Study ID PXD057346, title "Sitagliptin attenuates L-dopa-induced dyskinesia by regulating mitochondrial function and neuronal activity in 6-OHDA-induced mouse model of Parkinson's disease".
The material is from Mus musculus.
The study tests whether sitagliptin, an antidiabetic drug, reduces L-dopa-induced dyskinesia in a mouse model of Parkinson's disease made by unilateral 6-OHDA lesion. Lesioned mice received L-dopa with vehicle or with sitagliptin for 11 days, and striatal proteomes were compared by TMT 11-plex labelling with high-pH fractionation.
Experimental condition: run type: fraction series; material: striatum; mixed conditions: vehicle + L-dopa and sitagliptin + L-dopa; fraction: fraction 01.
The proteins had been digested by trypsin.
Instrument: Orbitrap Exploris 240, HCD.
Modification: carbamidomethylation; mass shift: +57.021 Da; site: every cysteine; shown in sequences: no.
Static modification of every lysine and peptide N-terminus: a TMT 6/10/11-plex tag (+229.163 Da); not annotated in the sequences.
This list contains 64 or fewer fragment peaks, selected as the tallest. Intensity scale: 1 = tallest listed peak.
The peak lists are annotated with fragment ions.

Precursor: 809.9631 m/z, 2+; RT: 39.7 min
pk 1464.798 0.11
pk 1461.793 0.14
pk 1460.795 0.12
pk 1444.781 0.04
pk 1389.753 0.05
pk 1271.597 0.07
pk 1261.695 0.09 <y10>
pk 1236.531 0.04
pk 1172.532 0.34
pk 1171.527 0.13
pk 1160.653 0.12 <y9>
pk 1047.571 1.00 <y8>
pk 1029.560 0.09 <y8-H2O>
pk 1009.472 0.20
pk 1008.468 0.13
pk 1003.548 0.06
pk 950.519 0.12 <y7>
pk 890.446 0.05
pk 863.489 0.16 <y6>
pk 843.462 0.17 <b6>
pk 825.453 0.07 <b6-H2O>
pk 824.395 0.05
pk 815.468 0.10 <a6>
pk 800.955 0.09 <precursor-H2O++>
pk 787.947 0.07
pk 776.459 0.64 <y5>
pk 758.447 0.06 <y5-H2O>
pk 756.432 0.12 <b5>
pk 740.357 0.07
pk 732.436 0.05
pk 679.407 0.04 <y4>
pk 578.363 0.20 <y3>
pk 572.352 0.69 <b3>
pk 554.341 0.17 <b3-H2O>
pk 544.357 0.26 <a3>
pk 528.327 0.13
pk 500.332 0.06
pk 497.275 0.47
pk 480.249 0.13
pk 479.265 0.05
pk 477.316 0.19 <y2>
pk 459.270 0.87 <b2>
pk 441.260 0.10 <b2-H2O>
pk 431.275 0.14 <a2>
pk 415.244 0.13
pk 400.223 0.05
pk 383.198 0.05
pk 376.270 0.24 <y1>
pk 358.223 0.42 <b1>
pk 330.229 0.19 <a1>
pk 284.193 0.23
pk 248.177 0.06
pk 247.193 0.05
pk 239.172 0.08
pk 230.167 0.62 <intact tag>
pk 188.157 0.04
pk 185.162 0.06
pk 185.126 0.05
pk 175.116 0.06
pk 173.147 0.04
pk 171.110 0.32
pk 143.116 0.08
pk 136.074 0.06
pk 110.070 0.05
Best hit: QTLPSSPTTTK
Assignment confidence: 99%
Modifications: only the fixed ones | Formula: C65[13C]8H125N15[15N]2O23 | Calculated monoisotopic mass: 1617.9343 Da | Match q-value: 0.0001 | From protein: RNA-binding protein Nova-1 (Nova1, Q9JKN6) | Residues: 149-159